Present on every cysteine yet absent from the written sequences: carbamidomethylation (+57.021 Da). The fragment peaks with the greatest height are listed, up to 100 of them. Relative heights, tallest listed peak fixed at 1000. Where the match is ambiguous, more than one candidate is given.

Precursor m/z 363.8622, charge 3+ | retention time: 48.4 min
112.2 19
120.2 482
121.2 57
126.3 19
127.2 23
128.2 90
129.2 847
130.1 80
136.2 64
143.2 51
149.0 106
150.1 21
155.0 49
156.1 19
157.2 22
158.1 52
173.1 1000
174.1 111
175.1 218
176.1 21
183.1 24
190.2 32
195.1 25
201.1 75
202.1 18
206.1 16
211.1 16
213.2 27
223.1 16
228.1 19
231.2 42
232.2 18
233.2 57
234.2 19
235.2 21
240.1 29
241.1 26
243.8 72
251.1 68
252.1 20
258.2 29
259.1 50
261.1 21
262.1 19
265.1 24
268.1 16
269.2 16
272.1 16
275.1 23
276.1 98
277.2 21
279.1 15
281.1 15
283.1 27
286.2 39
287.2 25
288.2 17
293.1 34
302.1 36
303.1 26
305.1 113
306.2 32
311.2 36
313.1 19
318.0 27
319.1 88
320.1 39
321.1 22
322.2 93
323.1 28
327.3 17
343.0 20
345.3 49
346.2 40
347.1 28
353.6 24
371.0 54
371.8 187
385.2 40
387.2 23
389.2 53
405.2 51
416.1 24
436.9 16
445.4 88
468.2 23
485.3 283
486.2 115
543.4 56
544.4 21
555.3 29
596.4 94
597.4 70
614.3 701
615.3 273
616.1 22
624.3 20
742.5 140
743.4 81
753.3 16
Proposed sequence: SLFKEYFR (prob. 0.99)
Precursor mass error: -0.7 ppm | Bonds covered: 6 of 7 | Residues whose order the peaks leave open: S1-L2
Assignments:
Imm-F 120.2
Imm-Y 136.2
y(1)-H2O+ 157.2
a(2)+ 173.1
y(1)+ 175.1
b(2)-H2O+ 183.1
b(2)+ 201.1
y(2)-NH3+ 305.1
y(2)+ 322.2
y(5)++ 371.8
y(6)++ 445.4
y(3)+ 485.3
y(3)+ 13C 486.2
y(4)+ 614.3
y(4)+ 13C 615.3
y(5)+ 742.5
y(5)+ 13C 743.4

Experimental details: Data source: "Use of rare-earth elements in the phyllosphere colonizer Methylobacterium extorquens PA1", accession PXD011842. Derived from Methylorubrum extorquens PA1. The sample: strain: PA1; material: bacterial cells. The peptides result from digestion with trypsin. Recorded with HCD fragmentation (instrument: Orbitrap Fusion). Expect fragment mass errors of up to 0.5 m/z.